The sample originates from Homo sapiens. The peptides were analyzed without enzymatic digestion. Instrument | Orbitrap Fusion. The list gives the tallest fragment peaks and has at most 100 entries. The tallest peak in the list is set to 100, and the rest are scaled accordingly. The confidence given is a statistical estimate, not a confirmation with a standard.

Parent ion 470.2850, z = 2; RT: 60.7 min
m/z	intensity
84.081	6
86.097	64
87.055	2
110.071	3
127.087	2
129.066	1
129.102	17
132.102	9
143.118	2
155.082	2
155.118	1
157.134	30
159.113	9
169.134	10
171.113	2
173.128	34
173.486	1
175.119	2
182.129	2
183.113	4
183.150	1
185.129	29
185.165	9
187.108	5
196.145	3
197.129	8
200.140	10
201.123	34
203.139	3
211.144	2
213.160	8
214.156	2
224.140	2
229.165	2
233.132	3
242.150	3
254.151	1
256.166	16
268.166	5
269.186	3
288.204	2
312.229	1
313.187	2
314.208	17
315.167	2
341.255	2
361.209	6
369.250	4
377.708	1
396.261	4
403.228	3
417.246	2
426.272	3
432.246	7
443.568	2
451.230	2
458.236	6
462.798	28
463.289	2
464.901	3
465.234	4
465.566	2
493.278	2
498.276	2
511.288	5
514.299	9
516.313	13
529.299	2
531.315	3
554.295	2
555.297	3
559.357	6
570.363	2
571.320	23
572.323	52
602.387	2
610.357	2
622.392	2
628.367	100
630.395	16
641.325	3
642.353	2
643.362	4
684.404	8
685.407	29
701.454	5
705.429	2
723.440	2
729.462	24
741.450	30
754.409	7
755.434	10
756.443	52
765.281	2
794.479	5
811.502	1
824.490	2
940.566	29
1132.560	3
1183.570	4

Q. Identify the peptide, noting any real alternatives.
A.
1. ALALGPERL: 99%

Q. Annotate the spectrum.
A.
m/z 132.102: y1
m/z 288.204: y2
m/z 417.246: y3
m/z 514.299: y4
m/z 571.320: y5
m/z 684.404: y6
m/z 185.129: b2
m/z 256.166: b3
m/z 369.250: b4
m/z 426.272: b5
m/z 554.295: y5-NH3
m/z 157.134: a2
m/z 341.255: a4
m/z 242.150: ALG internal
m/z 268.166: LGP internal
m/z 86.097: imm. L/I

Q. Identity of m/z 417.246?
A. The ion y3 accounts for m/z 417.246: the last 3 residues (ERL), charge 1+.